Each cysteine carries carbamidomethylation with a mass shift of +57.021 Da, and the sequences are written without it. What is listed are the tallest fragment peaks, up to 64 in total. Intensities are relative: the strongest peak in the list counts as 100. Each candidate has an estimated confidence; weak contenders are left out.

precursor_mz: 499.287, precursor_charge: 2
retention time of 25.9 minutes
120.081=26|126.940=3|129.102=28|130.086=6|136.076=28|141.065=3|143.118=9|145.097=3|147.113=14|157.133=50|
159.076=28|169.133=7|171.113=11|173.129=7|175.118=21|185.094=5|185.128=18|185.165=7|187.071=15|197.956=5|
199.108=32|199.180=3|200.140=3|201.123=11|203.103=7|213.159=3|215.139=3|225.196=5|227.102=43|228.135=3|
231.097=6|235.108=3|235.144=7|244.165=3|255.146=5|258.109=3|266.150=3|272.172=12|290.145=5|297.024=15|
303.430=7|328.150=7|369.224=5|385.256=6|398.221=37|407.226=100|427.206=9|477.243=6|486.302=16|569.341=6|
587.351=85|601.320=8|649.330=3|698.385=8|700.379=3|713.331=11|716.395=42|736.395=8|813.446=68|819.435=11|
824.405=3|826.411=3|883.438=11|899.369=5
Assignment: ALPETTLPR
Estimated probability: 99%
Chemical formula: C44H76N12O14; Cleavages seen: 7 of 8; Neutral mass: 996.559 Da; Residues the ladder does not order: A1-L2
Assignments: 175.12 y1; 272.17 y2; 385.26 y3; 486.30 y4; 587.35 y5; 716.40 y6; 813.45 y7; 407.23 y7++; 185.13 b2; 255.15 y2-NH3; 235.14 y4-NH3++; 569.34 y5-H2O; 698.39 y6-H2O; 398.22 y7-H2O++; 157.13 a2; 185.09 internal-TT-H2O; 199.11 internal-PE-CO; 203.10 internal-TT; 215.14 internal-TL; 227.10 internal-PE; 231.10 internal-ET; 328.15 internal-PET

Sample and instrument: Digestion: trypsin. Precursors were fragmented using HCD.